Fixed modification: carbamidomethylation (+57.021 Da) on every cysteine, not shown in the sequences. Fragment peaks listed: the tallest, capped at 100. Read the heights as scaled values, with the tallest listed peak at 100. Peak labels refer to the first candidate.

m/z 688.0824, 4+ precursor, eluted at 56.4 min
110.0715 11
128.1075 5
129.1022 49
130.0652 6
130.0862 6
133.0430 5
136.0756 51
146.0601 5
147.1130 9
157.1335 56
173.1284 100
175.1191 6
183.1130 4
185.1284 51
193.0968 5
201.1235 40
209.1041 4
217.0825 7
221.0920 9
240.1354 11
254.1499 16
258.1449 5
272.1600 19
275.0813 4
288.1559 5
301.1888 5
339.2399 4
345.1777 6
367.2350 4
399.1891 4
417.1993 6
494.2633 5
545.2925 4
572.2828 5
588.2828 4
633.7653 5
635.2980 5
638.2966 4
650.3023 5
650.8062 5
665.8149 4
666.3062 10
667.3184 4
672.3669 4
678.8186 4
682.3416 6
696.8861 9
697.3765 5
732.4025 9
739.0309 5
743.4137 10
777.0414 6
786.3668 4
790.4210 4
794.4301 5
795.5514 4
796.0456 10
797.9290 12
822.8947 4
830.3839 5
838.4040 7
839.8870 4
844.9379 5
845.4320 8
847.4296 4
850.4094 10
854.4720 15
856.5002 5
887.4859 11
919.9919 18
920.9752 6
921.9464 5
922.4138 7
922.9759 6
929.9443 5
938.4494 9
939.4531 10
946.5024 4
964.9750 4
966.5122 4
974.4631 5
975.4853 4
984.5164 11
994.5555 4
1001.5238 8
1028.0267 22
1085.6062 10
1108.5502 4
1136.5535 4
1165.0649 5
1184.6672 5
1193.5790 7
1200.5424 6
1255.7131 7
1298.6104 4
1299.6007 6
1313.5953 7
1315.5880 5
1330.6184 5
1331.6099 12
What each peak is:
147.1130,y1 +K
301.1888,y3 +PG
743.4137,y7
856.5002,y8 +L
1085.6062,y10 +TQ
1184.6672,y11 +V
1255.7131,y12 +A
696.8861,y13^2 +H
732.4025,y14^2 +A
797.9290,y15^2 +M
854.4720,y16^2 +L
919.9919,y17^2 +M
984.5164,y18^2 +E
1028.0267,y19^2 +S
739.0309,y20^3 +C
1136.5535,y21^2 +G
1165.0649,y22^2 +G
777.0414,y22^3
1193.5790,y23^2 +G
796.0456,y23^3
850.4094,y24^3 +Y
201.1235,b2 +TV
129.1022,y1-H2O
130.0862,y1-NH3
183.1130,b2-H2O
173.1284,a2
157.1335,int LA-CO
185.1284,int LA
193.0968,int YG-CO
209.1041,int AH
217.0825,int SE
221.0920,int YG
254.1499,int AVT-H2O
272.1600,int AVT
275.0813,int GGC
110.0715,H immonium
133.0430,C(cam) immonium
136.0756,Y immonium
Leading candidate: TVYGGGCSEMLMAHAVTQLANRTPGK
How sure: 0.99
Mods: only the fixed ones
Monoisotopic mass: 2748.3146 Da
Precursor mass error: -5.1 ppm
Backbone bonds with an ion: 19 of 25
Measured neutral mass: 2748.300 Da
Stretches of unproven order: T1-V2, T17-Q18, A20-T23, P24-G25

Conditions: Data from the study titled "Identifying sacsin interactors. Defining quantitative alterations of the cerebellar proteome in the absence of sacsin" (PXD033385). The study's record names Homo sapiens and Mus musculus. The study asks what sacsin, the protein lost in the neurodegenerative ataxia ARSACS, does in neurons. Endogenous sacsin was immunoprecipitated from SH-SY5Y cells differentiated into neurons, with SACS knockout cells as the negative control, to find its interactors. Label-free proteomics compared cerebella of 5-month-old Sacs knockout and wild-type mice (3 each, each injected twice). Conditions of this sample: strain: C57BL/6; material: cerebellum; genotype: Sacs knockout; extract: whole tissue lysate (8 M urea); method: Orbitrap Exploris 480. Proteins were subjected to digestion with trypsin. The peptide ions were fragmented by HCD.